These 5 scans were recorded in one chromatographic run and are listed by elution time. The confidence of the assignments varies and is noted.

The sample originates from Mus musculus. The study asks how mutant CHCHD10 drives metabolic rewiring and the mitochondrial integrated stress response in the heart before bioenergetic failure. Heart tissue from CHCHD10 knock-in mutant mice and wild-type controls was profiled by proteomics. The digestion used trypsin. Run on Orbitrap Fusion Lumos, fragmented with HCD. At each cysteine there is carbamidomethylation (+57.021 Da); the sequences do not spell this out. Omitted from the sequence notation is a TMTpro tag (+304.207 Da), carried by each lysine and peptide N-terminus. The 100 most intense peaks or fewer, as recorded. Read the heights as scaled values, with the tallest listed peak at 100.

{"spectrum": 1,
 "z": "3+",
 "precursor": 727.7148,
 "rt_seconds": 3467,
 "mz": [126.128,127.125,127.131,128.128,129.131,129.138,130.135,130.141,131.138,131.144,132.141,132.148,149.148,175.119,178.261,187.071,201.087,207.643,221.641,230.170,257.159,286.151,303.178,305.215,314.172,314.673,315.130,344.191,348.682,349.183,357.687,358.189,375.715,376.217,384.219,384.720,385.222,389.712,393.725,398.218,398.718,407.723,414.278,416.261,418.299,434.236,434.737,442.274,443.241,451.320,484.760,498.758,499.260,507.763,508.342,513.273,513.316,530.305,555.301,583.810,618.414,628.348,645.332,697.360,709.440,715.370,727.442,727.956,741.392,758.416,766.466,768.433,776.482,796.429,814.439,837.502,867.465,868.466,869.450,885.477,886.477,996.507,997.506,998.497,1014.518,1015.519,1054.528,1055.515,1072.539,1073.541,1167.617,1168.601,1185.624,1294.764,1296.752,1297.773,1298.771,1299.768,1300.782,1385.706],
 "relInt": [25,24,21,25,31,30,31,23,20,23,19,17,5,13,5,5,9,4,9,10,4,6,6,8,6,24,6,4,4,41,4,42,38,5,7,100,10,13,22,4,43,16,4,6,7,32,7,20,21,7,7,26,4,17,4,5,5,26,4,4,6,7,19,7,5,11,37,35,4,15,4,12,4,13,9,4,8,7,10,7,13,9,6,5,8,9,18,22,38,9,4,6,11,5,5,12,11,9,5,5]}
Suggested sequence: none found

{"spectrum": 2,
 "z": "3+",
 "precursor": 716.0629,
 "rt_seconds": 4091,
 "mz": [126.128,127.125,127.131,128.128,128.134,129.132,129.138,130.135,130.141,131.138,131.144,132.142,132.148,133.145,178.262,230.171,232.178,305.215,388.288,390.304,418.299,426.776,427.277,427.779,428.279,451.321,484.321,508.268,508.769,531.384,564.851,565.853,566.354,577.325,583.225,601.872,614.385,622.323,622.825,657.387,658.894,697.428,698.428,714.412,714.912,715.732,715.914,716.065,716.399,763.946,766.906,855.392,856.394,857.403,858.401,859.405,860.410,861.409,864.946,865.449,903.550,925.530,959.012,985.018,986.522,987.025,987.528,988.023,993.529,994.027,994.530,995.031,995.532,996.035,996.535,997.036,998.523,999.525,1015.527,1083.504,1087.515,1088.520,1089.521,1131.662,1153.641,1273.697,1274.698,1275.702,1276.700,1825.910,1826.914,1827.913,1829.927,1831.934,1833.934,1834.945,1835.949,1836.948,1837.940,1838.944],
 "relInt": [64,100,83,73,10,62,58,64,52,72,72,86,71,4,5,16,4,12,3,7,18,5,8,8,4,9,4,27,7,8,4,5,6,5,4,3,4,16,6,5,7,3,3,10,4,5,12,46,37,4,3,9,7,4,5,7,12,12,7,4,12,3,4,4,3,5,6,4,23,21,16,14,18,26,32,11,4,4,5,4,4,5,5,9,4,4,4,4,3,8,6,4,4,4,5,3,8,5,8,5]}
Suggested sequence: unassigned

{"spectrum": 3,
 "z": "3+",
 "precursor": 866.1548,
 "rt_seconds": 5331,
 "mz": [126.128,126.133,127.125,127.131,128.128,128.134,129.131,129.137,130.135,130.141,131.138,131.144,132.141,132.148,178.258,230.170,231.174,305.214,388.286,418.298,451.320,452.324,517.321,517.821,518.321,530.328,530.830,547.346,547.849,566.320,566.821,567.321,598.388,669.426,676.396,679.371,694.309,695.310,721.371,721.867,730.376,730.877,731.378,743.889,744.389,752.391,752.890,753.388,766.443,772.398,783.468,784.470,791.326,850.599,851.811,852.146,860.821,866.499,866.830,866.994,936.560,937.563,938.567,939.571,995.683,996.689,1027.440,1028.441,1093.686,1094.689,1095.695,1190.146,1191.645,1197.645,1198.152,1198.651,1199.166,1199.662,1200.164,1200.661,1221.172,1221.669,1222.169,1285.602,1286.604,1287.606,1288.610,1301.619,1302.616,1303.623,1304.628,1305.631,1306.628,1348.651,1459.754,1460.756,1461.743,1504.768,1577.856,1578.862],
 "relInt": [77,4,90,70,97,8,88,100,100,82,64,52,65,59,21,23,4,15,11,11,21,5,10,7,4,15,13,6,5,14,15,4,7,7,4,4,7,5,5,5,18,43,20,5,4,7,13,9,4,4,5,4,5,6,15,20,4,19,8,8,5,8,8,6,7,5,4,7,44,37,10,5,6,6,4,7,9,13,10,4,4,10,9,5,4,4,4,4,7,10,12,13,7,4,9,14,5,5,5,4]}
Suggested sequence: LKGADPEETILNAFK, carrying a calcium ion in place of two protons (+37.947 Da) at an undetermined site
ID confidence: probable, 90%
Other candidates: none close
Assignments:
129.137 → reporter
130.135 → reporter
128.128 → reporter
127.125 → reporter
129.131 → reporter
130.141 → reporter
126.128 → reporter
127.131 → reporter
132.141 → reporter
131.138 → reporter
132.148 → reporter
131.144 → reporter
1093.686 → b5
1094.689 → b5 13C
451.320 → y1
305.214 → intact tag
752.890 → y10²⁺ 13C
418.298 → b1
1095.695 → b5 13C2
753.388 → y10²⁺ 13C2
128.134 → reporter
752.391 → y10²⁺
598.388 → y2
669.426 → y3
547.346 → b5²⁺
850.599 → b2
743.889 → b8²⁺
783.468 → y4
547.849 → b5²⁺ 13C
452.324 → y1 13C
784.470 → y4 13C
126.133 → reporter
679.371 → b7²⁺
676.396 → internal KGAD
744.389 → b8²⁺ 13C
766.443 → y4-NH3

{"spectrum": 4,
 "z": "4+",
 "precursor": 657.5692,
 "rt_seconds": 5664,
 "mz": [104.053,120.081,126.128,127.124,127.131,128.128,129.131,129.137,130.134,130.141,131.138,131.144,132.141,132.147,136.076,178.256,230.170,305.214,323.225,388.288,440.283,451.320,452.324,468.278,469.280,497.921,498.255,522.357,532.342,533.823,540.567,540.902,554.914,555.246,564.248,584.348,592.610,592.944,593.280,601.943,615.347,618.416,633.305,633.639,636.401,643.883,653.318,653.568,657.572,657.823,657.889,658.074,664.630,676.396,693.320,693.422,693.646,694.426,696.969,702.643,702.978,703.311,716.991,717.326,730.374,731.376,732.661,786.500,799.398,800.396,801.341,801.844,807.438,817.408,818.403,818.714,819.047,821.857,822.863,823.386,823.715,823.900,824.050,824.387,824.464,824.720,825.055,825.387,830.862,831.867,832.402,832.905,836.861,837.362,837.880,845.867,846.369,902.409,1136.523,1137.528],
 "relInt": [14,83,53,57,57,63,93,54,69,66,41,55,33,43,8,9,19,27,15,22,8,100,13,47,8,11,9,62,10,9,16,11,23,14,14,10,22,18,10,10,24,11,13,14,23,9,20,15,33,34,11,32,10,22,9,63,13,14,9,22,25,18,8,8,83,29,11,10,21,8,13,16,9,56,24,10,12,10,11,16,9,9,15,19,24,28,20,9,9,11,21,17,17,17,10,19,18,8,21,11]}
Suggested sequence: none found

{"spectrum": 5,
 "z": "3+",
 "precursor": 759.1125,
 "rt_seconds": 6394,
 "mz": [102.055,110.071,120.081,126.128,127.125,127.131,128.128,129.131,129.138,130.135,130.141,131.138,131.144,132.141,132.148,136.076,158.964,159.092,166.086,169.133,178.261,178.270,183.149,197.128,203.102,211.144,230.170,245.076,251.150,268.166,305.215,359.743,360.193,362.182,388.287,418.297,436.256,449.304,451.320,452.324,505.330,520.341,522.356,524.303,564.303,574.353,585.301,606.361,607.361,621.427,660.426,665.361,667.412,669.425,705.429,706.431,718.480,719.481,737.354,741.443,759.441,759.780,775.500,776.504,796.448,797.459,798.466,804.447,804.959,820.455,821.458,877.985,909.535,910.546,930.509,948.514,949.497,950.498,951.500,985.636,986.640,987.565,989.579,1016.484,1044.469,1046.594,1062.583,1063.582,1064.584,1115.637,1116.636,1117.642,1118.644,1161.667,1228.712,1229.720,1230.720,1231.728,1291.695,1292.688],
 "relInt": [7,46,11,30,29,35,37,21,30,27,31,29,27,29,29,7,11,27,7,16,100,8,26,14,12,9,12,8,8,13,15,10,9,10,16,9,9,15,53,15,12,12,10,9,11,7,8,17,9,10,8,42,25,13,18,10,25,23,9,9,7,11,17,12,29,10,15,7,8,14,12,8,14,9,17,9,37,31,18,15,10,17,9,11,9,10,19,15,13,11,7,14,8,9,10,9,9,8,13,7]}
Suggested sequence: MGLVDQ[+0.9840]LVEPLGPGIK
ID confidence: secure, 99%
Other candidates: none close
Theoretical neutral mass: 2274.3154 Da | Error: +0.1 ppm | Intensity explained: 48% | Cleavages seen: 11 of 15 | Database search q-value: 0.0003
Assignments:
451.320 → y1
128.128 → reporter
949.497 → b6
127.131 → reporter
130.141 → reporter
950.498 → b6 13C
129.138 → reporter
126.128 → reporter
127.125 → reporter
132.148 → reporter
131.138 → reporter
132.141 → reporter
130.135 → reporter
131.144 → reporter
718.480 → y4
719.481 → y4 13C
129.131 → reporter
1062.583 → b7
705.429 → b4
951.500 → b6 13C2
606.361 → b3
775.500 → y5
452.324 → y1 13C
1063.582 → b7 13C
305.215 → intact tag
985.636 → y7
820.455 → b5
1064.584 → b7 13C2
268.166 → internal PLG
821.458 → b5 13C
776.504 → y5 13C
359.743 → y4²⁺
621.427 → y3
706.431 → b4 13C
986.640 → y7 13C
436.256 → b1
607.361 → b3 13C
102.055 → imm. E